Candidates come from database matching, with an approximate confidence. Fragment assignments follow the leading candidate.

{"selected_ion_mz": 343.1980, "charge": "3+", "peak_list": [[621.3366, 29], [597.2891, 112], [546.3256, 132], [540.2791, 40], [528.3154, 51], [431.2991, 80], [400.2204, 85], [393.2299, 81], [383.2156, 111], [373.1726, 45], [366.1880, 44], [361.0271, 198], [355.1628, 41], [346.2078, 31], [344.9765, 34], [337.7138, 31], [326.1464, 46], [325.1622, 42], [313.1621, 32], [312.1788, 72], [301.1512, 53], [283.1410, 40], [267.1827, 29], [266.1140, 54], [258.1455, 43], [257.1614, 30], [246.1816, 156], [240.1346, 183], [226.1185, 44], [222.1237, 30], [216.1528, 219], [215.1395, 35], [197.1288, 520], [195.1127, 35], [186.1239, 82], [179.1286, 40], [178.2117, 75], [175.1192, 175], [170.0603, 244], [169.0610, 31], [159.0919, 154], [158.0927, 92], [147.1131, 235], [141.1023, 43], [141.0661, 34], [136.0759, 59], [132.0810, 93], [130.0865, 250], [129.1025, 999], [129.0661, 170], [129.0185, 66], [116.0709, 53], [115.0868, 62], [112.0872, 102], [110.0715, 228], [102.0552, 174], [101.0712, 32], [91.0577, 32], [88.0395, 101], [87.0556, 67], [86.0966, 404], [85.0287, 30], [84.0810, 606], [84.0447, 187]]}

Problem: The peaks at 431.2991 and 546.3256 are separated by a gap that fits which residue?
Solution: The residue matching the gap of 115.0265 is aspartate (D), residue mass 115.0269.

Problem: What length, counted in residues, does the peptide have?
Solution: It has 9 residues.

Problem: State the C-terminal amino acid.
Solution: Lysine (K).

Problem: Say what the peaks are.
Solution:
- a(1), 84.04
- Imm-K-NH3, 84.08
- Imm-L/I, 86.10
- Imm-D, 88.04
- Imm-E, 102.06
- y(1)-H2O, 129.10
- y(1)-NH3, 130.09
- y(1), 147.11
- y(3)-NH3++, 179.13
- a(2), 197.13
- y(4)++, 216.15
- y(2), 246.18
- internal-KDG, 301.15
- y(6)++, 337.71
- internal-EKD-H2O, 355.16
- internal-EKD, 373.17
- y(7)-H2O++, 393.23
- internal-DGKV, 400.22
- y(4), 431.30
- y(5)-H2O, 528.32
- y(5), 546.33
- b(5), 597.29

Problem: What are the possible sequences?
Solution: (-18.01)-EIEKDGKVK
ID confidence: very strong

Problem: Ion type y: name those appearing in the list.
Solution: y1, y2, y4, y5 and y6.

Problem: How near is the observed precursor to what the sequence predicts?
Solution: The calculated m/z comes out at 343.1976, for an error of +1.2 ppm.